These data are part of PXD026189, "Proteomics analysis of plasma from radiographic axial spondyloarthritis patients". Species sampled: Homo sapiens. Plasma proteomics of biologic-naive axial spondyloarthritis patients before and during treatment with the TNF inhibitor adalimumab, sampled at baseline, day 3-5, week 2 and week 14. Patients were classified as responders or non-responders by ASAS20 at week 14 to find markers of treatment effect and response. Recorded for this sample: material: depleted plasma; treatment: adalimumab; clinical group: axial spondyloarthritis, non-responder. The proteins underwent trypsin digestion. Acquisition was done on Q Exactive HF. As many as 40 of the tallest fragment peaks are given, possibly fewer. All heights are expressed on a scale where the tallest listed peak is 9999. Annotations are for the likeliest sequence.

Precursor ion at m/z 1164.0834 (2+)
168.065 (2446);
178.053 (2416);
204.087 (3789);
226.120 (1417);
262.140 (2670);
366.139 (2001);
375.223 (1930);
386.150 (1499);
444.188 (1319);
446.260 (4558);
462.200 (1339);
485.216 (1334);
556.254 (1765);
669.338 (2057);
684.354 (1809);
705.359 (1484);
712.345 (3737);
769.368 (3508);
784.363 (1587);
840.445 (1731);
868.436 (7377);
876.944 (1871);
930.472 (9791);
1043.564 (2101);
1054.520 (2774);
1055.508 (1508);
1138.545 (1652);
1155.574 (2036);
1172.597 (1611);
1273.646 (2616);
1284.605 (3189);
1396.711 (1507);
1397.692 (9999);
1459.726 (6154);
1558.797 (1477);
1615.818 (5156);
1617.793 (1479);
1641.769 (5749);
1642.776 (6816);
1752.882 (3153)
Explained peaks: internal PQ at 226.12 | y2 at 262.14 | y3 at 375.22 | internal PQC[Carbamidomethyl] at 386.15 | b4-H2O at 444.19 | y4 at 446.26 | b4 at 462.20 | internal PQC[Carbamidomethyl]V at 485.22 | internal PQC[Carbamidomethyl]VA at 556.25 | internal PQC[Carbamidomethyl]VAI at 669.34 | a6 at 684.35 | y6 at 705.36 | b6 at 712.35 | b7 at 769.37 | a8 at 840.45 | b8 at 868.44 | y15^2 at 876.94 | y8 at 930.47 | y9 at 1043.56 | b9 at 1054.52 | y18-NH3^2 at 1055.51 | b10 at 1155.57 | y10 at 1172.60 | y11 at 1273.65 | b11 at 1284.61 | b12 at 1397.69 | y12 at 1459.73 | y13 at 1558.80 | y14 at 1615.82 | y15 at 1752.88
Candidate: SITC[Carbamidomethyl]IHGVWTQ[Deamidated]LPQC[Carbamidomethyl]VAIDK
Confidence in the match: 99%
Next best: none found
PTMs: carbamidomethylation on C4, deamidation on Q11 and carbamidomethylation on C15; Theoretical neutral mass: 2326.1450 Da; Precursor error: +3.1 ppm; Intensity explained: 76%; Bonds covered: 13 of 19; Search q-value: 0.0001; Residues whose order the peaks leave open: S1-C4, P13-Q14, C15-V16, D19-K20